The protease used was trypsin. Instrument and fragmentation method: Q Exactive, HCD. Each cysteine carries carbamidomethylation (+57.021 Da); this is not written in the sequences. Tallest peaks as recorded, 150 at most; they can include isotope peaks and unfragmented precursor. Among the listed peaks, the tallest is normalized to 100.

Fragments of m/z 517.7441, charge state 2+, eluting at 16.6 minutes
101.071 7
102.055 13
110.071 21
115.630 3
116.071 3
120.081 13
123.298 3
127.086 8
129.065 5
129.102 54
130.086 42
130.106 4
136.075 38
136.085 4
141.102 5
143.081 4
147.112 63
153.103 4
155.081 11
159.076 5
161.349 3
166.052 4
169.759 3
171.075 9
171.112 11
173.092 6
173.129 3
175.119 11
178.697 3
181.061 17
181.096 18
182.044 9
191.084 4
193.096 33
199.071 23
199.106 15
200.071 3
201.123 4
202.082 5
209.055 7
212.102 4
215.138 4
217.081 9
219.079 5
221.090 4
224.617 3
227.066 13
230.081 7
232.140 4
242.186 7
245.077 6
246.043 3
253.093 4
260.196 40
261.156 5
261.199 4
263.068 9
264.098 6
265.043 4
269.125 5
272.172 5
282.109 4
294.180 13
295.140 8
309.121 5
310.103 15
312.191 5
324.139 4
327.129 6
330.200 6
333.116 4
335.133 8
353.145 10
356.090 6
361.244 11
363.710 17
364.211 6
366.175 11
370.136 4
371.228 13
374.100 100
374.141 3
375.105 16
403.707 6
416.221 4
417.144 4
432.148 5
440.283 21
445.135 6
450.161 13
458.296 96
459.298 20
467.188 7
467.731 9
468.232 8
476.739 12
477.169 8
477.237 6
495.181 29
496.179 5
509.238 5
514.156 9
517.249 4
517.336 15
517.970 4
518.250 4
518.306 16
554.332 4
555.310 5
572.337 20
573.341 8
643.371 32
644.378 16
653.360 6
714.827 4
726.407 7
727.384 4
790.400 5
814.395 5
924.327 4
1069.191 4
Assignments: y1 147.112, y2 260.196, y3 361.244, y4 458.296, y5 572.337, y6 643.371, y7 790.400, b2 245.077, y1-H2O 129.102, y1-NH3 130.086, y2-H2O 242.186, y4-H2O 440.283, y5-H2O 554.332, y5-NH3 555.310, y7-CH4SO 726.407, b2-H2O 227.066, b3-H2O 374.100, b4-H2O 445.135, a1 102.055, a2 217.081, precursor-NH3^2+ 509.238, internal PT-CO 171.112, internal PT-H2O 181.096, internal M[Oxidation]A-CO 191.084, internal PT 199.106, internal NP 212.102, internal TL 215.138, internal M[Oxidation]A 219.079, internal DM[Oxidation] 263.068, internal PTL-H2O 294.180, internal PTL 312.191, y1-H2O M+1 130.106, y2 M+1 261.199, b3-H2O M+1 375.105, y4 M+1 459.298, y5 M+1 573.341, y6 M+1 644.378
Proposed peptide: EDM[Oxidation]ANPTLK
Reliability: 99%
PTMs: oxidation on M3
Elemental formula: C42H71N11O17S
Theoretical neutral mass: 1033.4750 Da
Precursor error: -1.3 ppm
Share of listed intensity explained: 52%
Bond coverage: 7 of 8
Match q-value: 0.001
Residues the ladder does not order: E1-D2